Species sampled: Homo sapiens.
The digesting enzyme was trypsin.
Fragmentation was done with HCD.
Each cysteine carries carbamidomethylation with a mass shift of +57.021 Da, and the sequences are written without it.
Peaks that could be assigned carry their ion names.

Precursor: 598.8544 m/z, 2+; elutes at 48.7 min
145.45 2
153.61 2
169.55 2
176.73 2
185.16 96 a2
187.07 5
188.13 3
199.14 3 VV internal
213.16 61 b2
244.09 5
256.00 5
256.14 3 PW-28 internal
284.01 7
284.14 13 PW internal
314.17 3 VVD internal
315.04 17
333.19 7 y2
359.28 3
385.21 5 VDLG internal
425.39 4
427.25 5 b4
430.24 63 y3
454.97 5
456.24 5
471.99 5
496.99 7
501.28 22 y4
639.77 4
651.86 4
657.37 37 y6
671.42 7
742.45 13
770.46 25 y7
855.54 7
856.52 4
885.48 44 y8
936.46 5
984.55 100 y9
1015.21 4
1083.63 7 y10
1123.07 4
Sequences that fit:
1. IVVDLGVAPWK 0.99
Modifications: none
Molecular formula: C58H93N13O14
Theoretical neutral mass: 1195.6965 Da
Precursor error: -1.9 ppm
Share of listed intensity explained: 79%
Species: Homo sapiens
Observed mass: 1195.694 Da
Order not shown by the fragments: G6-V7, W10-K11